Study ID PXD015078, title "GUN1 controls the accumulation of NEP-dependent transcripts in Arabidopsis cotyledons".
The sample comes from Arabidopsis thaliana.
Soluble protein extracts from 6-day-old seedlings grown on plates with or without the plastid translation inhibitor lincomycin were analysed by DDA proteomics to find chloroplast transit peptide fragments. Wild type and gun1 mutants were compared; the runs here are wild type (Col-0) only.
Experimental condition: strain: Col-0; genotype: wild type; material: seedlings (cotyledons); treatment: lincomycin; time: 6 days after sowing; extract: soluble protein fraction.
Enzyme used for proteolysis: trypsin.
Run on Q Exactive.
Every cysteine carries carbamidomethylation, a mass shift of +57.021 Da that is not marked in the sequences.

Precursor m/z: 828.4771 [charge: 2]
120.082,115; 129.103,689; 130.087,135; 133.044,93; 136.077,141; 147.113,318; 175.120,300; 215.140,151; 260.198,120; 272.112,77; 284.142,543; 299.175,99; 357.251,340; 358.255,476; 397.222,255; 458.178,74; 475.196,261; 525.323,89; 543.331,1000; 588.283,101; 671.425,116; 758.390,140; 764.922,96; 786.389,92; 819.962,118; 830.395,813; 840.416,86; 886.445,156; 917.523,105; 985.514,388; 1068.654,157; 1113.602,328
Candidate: KACDLGLQVKPWIK - 99%
Elemental formula: C76H126N20O19S | Calculated monoisotopic mass: 1654.9229 Da | Mass error: +10.1 ppm | Matched intensity: 64% | Backbone bonds with an ion: 8 of 13 | Neutral mass: 1654.940 Da | Residues whose order the peaks leave open: K1-D4, G6-L7, P11-W12
Interpreted peaks:
543.331  y4
129.103  y1-H2O
284.142  int(PW)
985.514  b9
1113.602  b10
147.113  y1
475.196  b4
397.222  int(PWI)
1068.654  y9
886.445  b8
758.390  b7
130.087  y1-NH3
260.198  y2
819.962  prec-NH3++
671.425  y5
588.283  b5
133.044  immonium C(cam)
525.323  y4-H2O
458.178  b4-NH3